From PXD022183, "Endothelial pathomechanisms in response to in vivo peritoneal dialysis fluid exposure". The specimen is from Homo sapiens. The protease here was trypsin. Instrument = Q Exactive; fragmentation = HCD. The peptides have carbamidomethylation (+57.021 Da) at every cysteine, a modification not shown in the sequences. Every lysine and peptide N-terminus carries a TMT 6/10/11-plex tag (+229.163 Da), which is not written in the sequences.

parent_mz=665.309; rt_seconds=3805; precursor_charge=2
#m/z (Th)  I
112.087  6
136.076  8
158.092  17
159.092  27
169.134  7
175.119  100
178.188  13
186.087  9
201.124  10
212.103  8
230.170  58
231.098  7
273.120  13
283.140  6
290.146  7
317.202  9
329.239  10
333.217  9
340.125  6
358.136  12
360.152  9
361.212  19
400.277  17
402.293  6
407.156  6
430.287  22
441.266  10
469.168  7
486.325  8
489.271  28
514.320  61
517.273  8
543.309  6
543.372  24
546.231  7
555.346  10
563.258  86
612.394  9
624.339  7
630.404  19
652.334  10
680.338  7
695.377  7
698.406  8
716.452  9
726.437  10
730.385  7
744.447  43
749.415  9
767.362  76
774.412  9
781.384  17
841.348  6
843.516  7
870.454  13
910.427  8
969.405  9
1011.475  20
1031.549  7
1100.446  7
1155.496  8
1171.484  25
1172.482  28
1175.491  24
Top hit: MQYDWSDR 99%
Modified residues: only the fixed ones | Bond coverage: 6 of 7 | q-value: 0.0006 | Source protein: Periplakin (PPL, O60437) | Position in protein: 237-244 | Neutral mass: 1328.603 Da
Interpreted peaks: 175.119 y1 | 563.258 y4 | 767.362 b4 | 230.170 whole tag | 489.271 b2 | 159.092 immonium W | 361.212 b1 | 158.092 y1-NH3 | 273.120 y2-NH3 | 652.334 b3 | 333.217 a1 | 969.405 y7 | 360.152 y3-NH3 | 136.076 immonium Y | 1155.496 b7 | 546.231 y4-NH3 | 624.339 a3 | 290.146 y2 | 841.348 y6 | 407.156 internal QYD | 112.087 immonium R-NH3